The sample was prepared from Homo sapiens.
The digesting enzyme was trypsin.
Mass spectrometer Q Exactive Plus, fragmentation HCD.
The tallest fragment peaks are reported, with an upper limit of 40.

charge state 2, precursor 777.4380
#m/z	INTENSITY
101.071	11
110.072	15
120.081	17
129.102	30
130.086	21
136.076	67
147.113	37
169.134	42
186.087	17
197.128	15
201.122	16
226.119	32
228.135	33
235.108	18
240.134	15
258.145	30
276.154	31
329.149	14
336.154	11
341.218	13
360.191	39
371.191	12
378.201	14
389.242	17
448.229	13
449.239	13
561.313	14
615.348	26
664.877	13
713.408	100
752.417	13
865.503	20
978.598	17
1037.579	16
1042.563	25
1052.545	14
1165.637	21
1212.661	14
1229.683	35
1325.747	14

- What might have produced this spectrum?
  GAPVGGHILSYLLEK
Estimated confidence: confident, 99%

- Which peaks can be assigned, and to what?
  a2	101.071
imm H	110.072
y1-H2O	129.102
y1-NH3	130.086
imm Y	136.076
y1	147.113
internal PV-CO	169.134
internal PV	197.128
internal LS	201.122
b3	226.119
y2-H2O	258.145
y2	276.154
y3	389.242
internal PVGGH	448.229
internal PVGGHI	561.313
y11^2+	615.348
y12^2+	664.877
y13^2+	713.408
y6	752.417
y7	865.503
y8	978.598
b11	1052.545
b12	1165.637
y11-NH3	1212.661
y11	1229.683

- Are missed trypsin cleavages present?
  No, none.

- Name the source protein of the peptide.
  Unconventional myosin-Ic (MYO1C, O00159), residues 210 to 224.

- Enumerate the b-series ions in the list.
  b3, b11 and b12.